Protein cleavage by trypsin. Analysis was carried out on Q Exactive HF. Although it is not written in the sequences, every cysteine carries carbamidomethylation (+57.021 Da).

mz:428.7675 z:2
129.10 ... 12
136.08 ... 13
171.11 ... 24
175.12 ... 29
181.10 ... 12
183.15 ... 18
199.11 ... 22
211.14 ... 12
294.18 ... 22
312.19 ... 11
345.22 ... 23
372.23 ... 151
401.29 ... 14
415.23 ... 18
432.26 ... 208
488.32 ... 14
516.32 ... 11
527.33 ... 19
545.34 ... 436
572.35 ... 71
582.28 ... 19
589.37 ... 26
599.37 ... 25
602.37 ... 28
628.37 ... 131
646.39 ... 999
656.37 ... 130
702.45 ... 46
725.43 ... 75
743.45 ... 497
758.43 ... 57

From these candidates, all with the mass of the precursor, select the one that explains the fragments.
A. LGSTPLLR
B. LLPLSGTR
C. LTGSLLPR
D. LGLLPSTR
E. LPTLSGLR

The peptide is LPTLSGLR (E). Series b and y, matched ions: 5 for A, 3 for B, 3 for C, 4 for D and 9 for E.

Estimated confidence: 99%
Identified fragments:
ion	m/z
y1	175.12
y3	345.22
y4	432.26
y5	545.34
y6	646.39
y7	743.45
y7^2	372.23
b2	211.14
b3	312.19
y4-NH3	415.23
y5-H2O	527.33
y7-H2O	725.43
b3-H2O	294.18
a2	183.15
GL internal	171.11
PT-H2O internal	181.10
PT internal	199.11